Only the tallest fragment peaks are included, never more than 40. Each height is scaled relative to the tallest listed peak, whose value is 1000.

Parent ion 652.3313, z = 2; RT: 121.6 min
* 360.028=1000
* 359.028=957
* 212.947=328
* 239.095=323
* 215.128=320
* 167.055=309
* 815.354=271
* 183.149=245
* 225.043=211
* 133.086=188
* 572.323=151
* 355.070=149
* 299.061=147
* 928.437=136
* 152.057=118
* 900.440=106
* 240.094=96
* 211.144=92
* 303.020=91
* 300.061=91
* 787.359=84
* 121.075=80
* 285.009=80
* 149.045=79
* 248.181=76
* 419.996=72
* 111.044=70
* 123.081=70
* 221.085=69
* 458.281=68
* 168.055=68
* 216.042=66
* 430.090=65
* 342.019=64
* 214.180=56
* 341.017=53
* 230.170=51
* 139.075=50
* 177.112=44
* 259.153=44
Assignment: (+229.16)-IDNY(+79.97)IPIF
Match confidence: 0.90
Other possibilities: -
Formula: C57[13C]4H92N10[15N]O18P; Precursor mass error: +1.3 ppm; Intensity explained: 14%; Bonds covered: 4 of 7; Order not shown by the fragments: I1-D2, P6-F8
What each peak is:
* 360.028=1000 [unknown]
* 359.028=957 [unknown]
* 212.947=328 [unknown]
* 239.095=323 [unknown]
* 215.128=320 [unknown]
* 167.055=309 [unknown]
* 815.354=271 [b4]
* 183.149=245 [unknown]
* 225.043=211 [unknown]
* 133.086=188 [unknown]
* 572.323=151 [b3]
* 355.070=149 [unknown]
* 299.061=147 [unknown]
* 928.437=136 [b5]
* 152.057=118 [unknown]
* 900.440=106 [a5]
* 240.094=96 [unknown]
* 211.144=92 [unknown]
* 303.020=91 [unknown]
* 300.061=91 [unknown]
* 787.359=84 [a4]
* 121.075=80 [unknown]
* 285.009=80 [unknown]
* 149.045=79 [unknown]
* 248.181=76 [unknown]
* 419.996=72 [unknown]
* 111.044=70 [unknown]
* 123.081=70 [unknown]
* 221.085=69 [unknown]
* 458.281=68 [b2]
* 168.055=68 [unknown]
* 216.042=66 [imm Y(ph)]
* 430.090=65 [unknown]
* 342.019=64 [unknown]
* 214.180=56 [unknown]
* 341.017=53 [unknown]
* 230.170=51 [intact tag]
* 139.075=50 [unknown]
* 177.112=44 [unknown]
* 259.153=44 [unknown]

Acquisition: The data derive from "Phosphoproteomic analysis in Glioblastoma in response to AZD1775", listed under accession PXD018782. Sample species: Homo sapiens. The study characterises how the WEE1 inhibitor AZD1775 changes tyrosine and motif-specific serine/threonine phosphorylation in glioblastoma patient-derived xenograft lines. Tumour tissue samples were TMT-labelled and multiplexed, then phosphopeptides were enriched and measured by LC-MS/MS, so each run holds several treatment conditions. Conditions of this sample: strain: patient-derived xenograft line GBM84; material: glioblastoma xenograft tumour tissue; health: glioblastoma; method: TMT6plex labelling. Protease for the digest: trypsin. These are HCD spectra.